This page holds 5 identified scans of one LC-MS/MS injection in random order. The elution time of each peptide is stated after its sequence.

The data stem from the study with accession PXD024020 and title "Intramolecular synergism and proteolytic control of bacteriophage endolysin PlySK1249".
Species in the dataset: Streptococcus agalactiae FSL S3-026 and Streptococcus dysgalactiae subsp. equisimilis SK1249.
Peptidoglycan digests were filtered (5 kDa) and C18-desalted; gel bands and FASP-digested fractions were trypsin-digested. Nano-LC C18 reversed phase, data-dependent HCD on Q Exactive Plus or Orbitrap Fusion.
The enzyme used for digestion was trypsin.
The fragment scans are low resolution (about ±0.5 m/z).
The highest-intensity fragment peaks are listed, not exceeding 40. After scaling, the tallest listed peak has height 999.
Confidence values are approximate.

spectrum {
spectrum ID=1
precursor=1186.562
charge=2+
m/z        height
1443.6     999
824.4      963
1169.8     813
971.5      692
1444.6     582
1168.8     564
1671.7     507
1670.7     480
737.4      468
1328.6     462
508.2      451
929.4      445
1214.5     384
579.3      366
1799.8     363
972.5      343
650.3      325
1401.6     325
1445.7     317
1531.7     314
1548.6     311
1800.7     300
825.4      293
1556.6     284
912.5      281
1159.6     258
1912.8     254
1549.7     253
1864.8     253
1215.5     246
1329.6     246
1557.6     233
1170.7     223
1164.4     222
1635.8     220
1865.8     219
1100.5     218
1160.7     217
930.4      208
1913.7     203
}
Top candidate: GMTAVIENLDNNEFSSAADVFK
Reliability: high, 99%
Fragment ions:
508.2,y4
579.3,y5
650.3,y6
737.4,y7
824.4,y8
825.4,y8 iso1
912.5,b9-17
929.4,b9
930.4,b9 iso1
971.5,y9
972.5,y9 iso1
1100.5,y10
1214.5,y11
1215.5,y11 iso1
1328.6,y12
1329.6,y12 iso1
1401.6,b13
1443.6,y13
1444.6,y13 iso1
1548.6,b14
1549.7,b14 iso1
1556.6,y14
1557.6,y14 iso1
1635.8,b15
1670.7,y15
1671.7,y15 iso1
1799.8,y16
1800.7,y16 iso1
1864.8,b18
1865.8,b18 iso1
1912.8,y17
1913.7,y17 iso1
tR = 75.3 min

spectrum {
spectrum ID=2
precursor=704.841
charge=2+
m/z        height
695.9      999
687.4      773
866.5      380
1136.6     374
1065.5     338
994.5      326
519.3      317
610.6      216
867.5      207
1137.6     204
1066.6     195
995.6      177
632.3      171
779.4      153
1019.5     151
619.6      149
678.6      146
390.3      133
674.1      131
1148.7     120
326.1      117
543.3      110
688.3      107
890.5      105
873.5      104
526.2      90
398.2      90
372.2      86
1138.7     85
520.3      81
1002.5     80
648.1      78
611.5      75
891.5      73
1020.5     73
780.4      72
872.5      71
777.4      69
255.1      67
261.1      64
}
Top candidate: NGTAAQSFLEENK
Reliability: high, 99%
Fragment ions:
255.1,b3-18
261.1,y2
326.1,b4-18
372.2,y3-18
390.3,y3
398.2,b5-17
519.3,y4
520.3,y4 iso1
526.2,b6-17
543.3,b6
619.6,y11^2
632.3,y5
648.1,y12^2
695.9,precursor-18^2
777.4,b8
779.4,y6
780.4,y6 iso1
866.5,y7
867.5,y7 iso1
872.5,b9-18
873.5,b9-17
890.5,b9
891.5,b9 iso1
994.5,y8
995.6,y8 iso1
1002.5,b10-17
1019.5,b10
1020.5,b10 iso1
1065.5,y9
1066.6,y9 iso1
1136.6,y10
1137.6,y10 iso1
1148.7,b11
tR = 44.8 min

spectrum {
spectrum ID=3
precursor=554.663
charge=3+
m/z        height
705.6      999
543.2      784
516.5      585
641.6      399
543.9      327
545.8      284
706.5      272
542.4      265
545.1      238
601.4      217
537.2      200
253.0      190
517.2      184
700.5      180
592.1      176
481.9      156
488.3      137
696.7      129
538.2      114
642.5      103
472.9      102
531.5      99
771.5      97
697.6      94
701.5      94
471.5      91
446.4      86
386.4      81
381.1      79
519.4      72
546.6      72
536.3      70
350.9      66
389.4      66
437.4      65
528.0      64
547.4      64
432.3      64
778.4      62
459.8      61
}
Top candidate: DHQVAVAGLAVIVNKK
Reliability: high, 99%
Fragment ions:
253.0,b2
350.9,y6^2
381.1,b3
386.4,y7^2
389.4,y3
437.4,b9-18^2
446.4,b9^2
471.5,y9^2
472.9,b10-18^2
481.9,b10^2
488.3,y4
516.5,y15^3
531.5,b11^2
592.1,y12^2
601.4,y5
641.6,y13^2
700.5,y6
701.5,y6 iso1
705.6,y14^2
771.5,y7
778.4,b8
tR = 50.8 min

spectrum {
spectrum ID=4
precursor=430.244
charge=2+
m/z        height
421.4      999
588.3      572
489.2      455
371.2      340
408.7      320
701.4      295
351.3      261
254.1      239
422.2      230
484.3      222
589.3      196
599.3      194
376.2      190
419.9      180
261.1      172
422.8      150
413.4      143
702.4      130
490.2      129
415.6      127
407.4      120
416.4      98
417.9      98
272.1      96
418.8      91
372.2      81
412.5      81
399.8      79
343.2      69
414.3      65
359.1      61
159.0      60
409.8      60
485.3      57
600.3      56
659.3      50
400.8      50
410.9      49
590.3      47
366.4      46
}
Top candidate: ASIVIDNK
Reliability: fairly high, 90%
Fragment ions:
159.0,b2
254.1,b3-18
261.1,y2
272.1,b3
343.2,a4
351.3,y6^2
359.1,y3-17
371.2,b4
372.2,b4 iso1
376.2,y3
421.4,precursor-18^2
484.3,b5
485.3,b5 iso1
489.2,y4
490.2,y4 iso1
588.3,y5
589.3,y5 iso1
599.3,b6
600.3,b6 iso1
701.4,y6
702.4,y6 iso1
tR = 35.5 min

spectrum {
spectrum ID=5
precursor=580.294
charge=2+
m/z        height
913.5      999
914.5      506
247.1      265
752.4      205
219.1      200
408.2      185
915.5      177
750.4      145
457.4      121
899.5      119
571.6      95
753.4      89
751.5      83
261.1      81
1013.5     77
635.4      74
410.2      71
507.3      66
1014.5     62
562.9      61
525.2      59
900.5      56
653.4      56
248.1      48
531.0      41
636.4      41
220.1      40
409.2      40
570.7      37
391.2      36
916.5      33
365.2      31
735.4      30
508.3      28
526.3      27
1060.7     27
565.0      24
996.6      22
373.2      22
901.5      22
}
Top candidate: VFYDQVFNK
Reliability: high, 99%
Fragment ions:
219.1,a2
247.1,b2
261.1,y2
391.2,y3-17
408.2,y3
409.2,y3 iso1
410.2,b3
457.4,y7^2
525.2,b4
526.3,b4 iso1
531.0,y8^2
571.6,precursor-18^2
653.4,b5
735.4,b6-17
750.4,y6
751.5,y6 iso1
752.4,b6
753.4,b6 iso1
899.5,b7
900.5,b7 iso1
913.5,y7
914.5,y7 iso1
996.6,b8-17
1013.5,b8
1014.5,b8 iso1
1060.7,y8
tR = 53.7 min